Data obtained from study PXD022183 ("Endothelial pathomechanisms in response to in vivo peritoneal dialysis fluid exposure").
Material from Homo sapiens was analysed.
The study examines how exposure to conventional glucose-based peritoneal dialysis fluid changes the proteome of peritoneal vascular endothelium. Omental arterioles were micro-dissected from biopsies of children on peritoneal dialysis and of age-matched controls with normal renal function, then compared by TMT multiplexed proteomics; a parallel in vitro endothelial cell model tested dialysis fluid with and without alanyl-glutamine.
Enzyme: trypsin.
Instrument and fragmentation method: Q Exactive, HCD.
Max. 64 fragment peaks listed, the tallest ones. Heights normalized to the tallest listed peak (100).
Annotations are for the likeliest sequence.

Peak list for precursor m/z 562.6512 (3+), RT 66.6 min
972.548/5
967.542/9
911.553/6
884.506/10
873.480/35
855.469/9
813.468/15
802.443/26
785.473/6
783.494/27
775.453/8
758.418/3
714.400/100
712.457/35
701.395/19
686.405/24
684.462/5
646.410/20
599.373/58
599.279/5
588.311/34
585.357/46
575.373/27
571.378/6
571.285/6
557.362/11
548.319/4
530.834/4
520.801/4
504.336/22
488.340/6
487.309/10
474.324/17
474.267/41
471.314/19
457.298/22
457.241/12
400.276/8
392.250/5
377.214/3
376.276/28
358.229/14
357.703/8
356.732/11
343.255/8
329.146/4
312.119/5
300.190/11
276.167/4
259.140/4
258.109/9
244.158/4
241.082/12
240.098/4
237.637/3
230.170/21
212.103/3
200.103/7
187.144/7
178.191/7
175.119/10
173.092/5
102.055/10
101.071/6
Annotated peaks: 101.07 [imm Q]; 102.06 [imm E]; 173.09 [int. AT]; 175.12 [y1+]; 212.10 [int. NP]; 230.17 [intact tag]; 237.64 [y4++]; 240.10 [int. QE-H2O]; 258.11 [int. QE]; 259.14 [y2-NH3+]; 276.17 [y2+]; 343.26 [b1+]; 377.21 [y3+]; 400.28 [b2+]; 457.24 [y4-NH3+]; 457.30 [b3+]; 474.27 [y4+]; 557.36 [a4+]; 571.29 [y5-NH3+]; 585.36 [b4+]; 588.31 [y5+]; 686.41 [a5+]; 701.40 [y6+]; 714.40 [b5+]; 785.47 [a6+]; 802.44 [y7+]; 813.47 [b6+]; 855.47 [y8-H2O+]; 873.48 [y8+]; 884.51 [b7+]; 967.54 [b8-H2O+]; 972.55 [y9+]
Peptide call: (+229.16)-LGGQEVATLNPTTR (confidence 99%)
Modifications: a TMT 6/10/11-plex tag on the N-terminus | Monoisotopic mass: 1684.9311 Da | Mass error: +0.4 ppm | Share of listed intensity explained: 56% | Backbone bonds with an ion: 13 of 13 | Protein match: Stabilin-1 (STAB1, Q9NY15) | Position in protein: 1069-1082 | Taxon: Homo sapiens | Observed mass: 1684.932 Da | Stretches of unproven order: none
Another precursor seems to contribute: (+229.16)-QLQLAQEAAQK(+229.16), 3+, precursor 562.67. Ions: 376.28 [y1+]; 471.31 [b2+]; 504.34 [y2+]; 575.37 [y3+]; 599.37 [b3+]; 646.41 [y4+]; 712.46 [b4+]; 775.45 [y5+]; 783.49 [b5+]; 911.55 [b6+]